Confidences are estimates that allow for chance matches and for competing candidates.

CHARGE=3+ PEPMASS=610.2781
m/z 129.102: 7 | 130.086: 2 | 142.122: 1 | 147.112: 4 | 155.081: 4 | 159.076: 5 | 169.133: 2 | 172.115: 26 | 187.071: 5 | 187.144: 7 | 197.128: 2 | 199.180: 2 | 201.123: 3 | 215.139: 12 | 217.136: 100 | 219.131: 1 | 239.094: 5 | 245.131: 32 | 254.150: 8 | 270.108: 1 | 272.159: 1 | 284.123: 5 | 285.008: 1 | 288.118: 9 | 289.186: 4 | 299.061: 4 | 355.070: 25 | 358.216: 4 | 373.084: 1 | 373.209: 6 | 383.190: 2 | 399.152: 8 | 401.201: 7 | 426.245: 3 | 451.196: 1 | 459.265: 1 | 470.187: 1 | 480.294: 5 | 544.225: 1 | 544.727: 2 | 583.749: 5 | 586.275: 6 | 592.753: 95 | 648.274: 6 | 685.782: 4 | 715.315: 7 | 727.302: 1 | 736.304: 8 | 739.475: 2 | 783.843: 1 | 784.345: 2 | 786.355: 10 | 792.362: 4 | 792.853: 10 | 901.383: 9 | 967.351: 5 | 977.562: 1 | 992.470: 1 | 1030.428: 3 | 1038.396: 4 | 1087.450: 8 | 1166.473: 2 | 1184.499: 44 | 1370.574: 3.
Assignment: MILTGEPGEDAEC(cam)HAAK
Confidence: 99%
Modified residues: carbamidomethylation on C13 | Monoisotopic mass: 1827.8131 Da | Precursor mass error: -0.4 ppm | Explained intensity: 81% | Bond coverage: 13 of 16 | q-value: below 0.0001 | Neutral mass: 1827.812 Da
Explained peaks: y1-H2O+ 129.102; y1-NH3+ 130.086; y1+ 147.112; PG internal 155.081; TG internal 159.076; GE internal 187.071; LT-CO internal 187.144; LT-H2O internal 197.128; y2-NH3+ 201.123; LT internal 215.139; a2+ 217.136; b2+ 245.131; TGE-H2O internal 270.108; y3-NH3+ 272.159; GEP internal 284.123; TGE internal 288.118; y3+ 289.186; b3+ 358.216; PGED internal 399.152; LTGE internal 401.201; y4+ 426.245; y8++ 451.196; b4+ 459.265; PGEDA internal 470.187; y10++ 544.225; y10++ 13C 544.727; y11-H2O++ 583.749; y5+ 586.275; y11++ 592.753; y12-H2O++ 648.274; y13++ 685.782; y6+ 715.315; y14-H2O++ 727.302; y14++ 736.304; y15-H2O++ 783.843; y15-NH3++ 784.345; y7+ 786.355; y15++ 792.853; y8+ 901.383; y9+ 1030.428; y10+ 1087.450; y11-H2O+ 1166.473; y11+ 1184.499; y13+ 1370.574

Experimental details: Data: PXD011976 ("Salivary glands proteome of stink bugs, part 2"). This one is from Nezara viridula. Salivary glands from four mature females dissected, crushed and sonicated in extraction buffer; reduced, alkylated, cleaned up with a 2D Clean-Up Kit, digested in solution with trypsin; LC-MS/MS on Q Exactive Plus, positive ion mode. Recorded for this sample: material: salivary glands; sex and stage: mature female; extract: soluble protein extract, trypsin digest. The proteins underwent trypsin digestion. Recorded on Q Exactive Plus.